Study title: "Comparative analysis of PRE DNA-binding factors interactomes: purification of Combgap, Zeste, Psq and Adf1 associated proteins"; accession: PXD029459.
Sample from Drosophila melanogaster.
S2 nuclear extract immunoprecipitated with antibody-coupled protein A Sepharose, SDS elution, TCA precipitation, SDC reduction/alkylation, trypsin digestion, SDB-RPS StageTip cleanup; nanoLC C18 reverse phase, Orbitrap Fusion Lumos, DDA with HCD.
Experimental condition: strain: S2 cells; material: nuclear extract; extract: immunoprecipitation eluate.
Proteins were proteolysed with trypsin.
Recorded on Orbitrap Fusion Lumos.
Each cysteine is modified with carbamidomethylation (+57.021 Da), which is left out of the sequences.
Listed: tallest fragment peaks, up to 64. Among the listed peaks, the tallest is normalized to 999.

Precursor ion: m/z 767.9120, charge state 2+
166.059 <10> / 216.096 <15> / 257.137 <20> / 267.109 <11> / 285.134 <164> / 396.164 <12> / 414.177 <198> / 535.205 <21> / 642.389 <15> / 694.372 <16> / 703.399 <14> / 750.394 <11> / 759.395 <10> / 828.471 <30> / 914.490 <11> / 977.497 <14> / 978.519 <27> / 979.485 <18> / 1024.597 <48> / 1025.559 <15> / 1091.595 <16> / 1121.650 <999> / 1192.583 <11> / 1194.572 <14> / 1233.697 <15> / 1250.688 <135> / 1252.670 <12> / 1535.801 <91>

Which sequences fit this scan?
* FHEPPVWSVALPR [0.99]

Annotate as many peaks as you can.
642.389  y6
828.471  y7
1024.597  y9
1121.650  y10
1250.688  y11
694.372  y12++
285.134  b2
414.177  b3
396.164  b3-H2O
257.137  a2
759.395  precursor-NH3++
267.109  int HE